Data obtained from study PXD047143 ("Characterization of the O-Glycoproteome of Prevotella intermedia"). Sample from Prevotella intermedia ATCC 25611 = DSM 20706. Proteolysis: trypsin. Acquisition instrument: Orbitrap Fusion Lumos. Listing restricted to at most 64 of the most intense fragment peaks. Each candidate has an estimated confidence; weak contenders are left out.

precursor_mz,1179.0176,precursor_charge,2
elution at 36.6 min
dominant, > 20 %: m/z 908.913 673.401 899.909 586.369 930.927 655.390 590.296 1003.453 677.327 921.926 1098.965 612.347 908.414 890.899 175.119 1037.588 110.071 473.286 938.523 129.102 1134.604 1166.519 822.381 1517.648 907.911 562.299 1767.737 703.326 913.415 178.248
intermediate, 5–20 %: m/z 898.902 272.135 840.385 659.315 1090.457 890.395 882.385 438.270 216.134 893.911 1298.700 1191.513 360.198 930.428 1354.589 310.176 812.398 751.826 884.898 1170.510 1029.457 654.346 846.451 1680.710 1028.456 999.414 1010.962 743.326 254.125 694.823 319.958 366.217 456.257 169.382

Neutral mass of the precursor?
A neutral mass of 2356.021 Da follows from (m/z − 1.00728) × 2.

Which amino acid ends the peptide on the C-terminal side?
Lysine, K.

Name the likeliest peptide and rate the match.
(-17.03)-QLVEHSYYYYSGDDESKYK
Chance of being right: 99%

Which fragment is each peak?
  310.176 y2
  438.270 y3
  654.346 y5
  1028.456 y9
  1191.513 y10
  1354.589 y11
  1517.648 y12
  1680.710 y13
  1767.737 y14
  590.296 b5
  677.327 b6
  840.385 b7
  1003.453 b8
  1166.519 b9
  129.102 y1-H2O
  659.315 b6-H2O
  822.381 b7-H2O
  562.299 a5
  812.398 a7
  1170.510 p-NH3^2+
  110.071 imm. H
  1029.457 y9 isotope

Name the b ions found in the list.
b5, b6, b7, b8 and b9.

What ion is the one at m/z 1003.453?
The ion b8 gives the peak at m/z 1003.453; it corresponds to the first 8 residues (QLVEHSYY), charge 1+.